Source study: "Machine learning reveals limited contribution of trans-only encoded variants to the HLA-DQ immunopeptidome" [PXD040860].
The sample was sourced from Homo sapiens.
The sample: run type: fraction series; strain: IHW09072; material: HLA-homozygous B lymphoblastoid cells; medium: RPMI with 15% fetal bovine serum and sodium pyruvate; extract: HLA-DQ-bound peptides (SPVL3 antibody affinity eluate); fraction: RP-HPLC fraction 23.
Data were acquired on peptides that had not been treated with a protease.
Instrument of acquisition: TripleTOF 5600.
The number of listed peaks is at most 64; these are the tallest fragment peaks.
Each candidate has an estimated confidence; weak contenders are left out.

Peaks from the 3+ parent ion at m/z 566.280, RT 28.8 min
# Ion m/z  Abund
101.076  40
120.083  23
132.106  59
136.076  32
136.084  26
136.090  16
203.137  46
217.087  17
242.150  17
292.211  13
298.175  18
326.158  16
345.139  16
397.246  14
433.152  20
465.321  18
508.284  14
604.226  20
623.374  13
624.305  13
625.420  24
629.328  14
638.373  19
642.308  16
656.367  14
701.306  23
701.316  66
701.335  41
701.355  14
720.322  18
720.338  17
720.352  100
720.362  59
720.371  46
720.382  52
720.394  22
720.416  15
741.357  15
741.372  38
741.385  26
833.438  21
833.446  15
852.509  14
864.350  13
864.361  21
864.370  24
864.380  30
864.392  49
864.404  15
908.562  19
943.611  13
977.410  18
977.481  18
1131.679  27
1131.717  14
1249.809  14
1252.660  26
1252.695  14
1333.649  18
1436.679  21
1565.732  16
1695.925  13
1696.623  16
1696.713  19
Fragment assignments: 720.362 = y(6) | 833.446 = y(7) | 1436.679 = y(12) | 864.392 = b(7) | 977.481 = b(8) | 1565.732 = b(13) | 656.367 = y(6)-CH4SO | 701.335 = b(12)-NH3 2+ | 120.083 = immonium F | 136.076 = immonium Y
Likeliest peptide: IFDPNNYLPKESM(ox)L
Match confidence: 90%
Mods: oxidation on M13 | Calculated monoisotopic mass: 1695.8178 Da | Matched intensity: 19% | Bonds covered: 4 of 13 | Observed mass: 1695.818 Da